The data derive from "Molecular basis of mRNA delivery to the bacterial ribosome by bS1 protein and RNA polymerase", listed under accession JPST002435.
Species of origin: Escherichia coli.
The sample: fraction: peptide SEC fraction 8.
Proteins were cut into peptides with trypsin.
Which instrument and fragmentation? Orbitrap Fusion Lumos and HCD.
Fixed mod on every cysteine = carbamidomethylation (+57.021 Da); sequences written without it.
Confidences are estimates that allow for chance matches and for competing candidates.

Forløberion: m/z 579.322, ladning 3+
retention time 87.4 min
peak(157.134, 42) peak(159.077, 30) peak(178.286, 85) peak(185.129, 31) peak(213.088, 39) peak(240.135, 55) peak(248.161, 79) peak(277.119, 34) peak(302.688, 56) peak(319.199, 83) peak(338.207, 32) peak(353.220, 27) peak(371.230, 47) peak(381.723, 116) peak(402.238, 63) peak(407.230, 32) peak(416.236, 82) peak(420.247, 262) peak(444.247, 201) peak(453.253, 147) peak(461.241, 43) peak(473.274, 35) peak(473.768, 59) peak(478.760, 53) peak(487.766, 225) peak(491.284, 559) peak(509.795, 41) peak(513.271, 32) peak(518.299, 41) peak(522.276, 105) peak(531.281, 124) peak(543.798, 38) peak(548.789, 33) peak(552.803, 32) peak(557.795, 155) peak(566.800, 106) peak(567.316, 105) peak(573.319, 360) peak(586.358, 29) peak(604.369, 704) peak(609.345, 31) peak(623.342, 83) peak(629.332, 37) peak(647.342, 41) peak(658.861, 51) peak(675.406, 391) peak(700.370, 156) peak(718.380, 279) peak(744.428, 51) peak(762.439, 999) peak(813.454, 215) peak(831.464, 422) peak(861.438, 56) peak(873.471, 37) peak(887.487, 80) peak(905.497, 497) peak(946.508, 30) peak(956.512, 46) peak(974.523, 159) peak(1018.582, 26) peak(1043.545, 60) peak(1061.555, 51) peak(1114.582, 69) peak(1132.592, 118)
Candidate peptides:
  EKIFEALE[Methyl]SALATATK, 90%
Elemental formula: C78H130N18O26; Calculated mass: 1734.9404 Da; Cleavages seen: 12 of 15; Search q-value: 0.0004; Source protein: Transcription termination/antitermination protein NusA (nusA, P0AFF8); Location: 21-36; Organism: Escherichia coli; Residues the ladder does not order: E1-I3, T15-K16
Ions assigned:
157.134 → internal AL-CO
159.077 → internal SA
185.129 → internal AL
240.135 → b2-H2O
248.161 → y2
277.119 → internal FE
302.688 → y6(2+)
319.199 → y3
338.207 → y7(2+)
353.220 → b3-H2O
371.230 → b3
381.723 → y8(2+)
402.238 → y4-H2O
407.230 → b7-H2O(2+)
416.236 → b7(2+)
420.247 → y4
444.247 → y9-H2O(2+)
453.253 → y9(2+)
461.241 → internal IFEA
473.274 → y5-H2O
478.760 → b8-H2O(2+)
487.766 → b8(2+)
491.284 → y5
509.795 → y10(2+)
518.299 → b4
522.276 → b9-H2O(2+)
531.281 → b9(2+)
557.795 → b10-H2O(2+)
566.800 → b10(2+)
573.319 → precursor-H2O(3+)
586.358 → y6-H2O
604.369 → y6
623.342 → b11(2+)
629.332 → b5-H2O
647.342 → b5
658.861 → b12(2+)
675.406 → y7
700.370 → b6-H2O
718.380 → b6
744.428 → y8-H2O
762.439 → y8
813.454 → b7-H2O
831.464 → b7
887.487 → y9-H2O
905.497 → y9
956.512 → b8-H2O
974.523 → b8
1018.582 → y10
1043.545 → b9-H2O
1061.555 → b9
1114.582 → b10-H2O
1132.592 → b10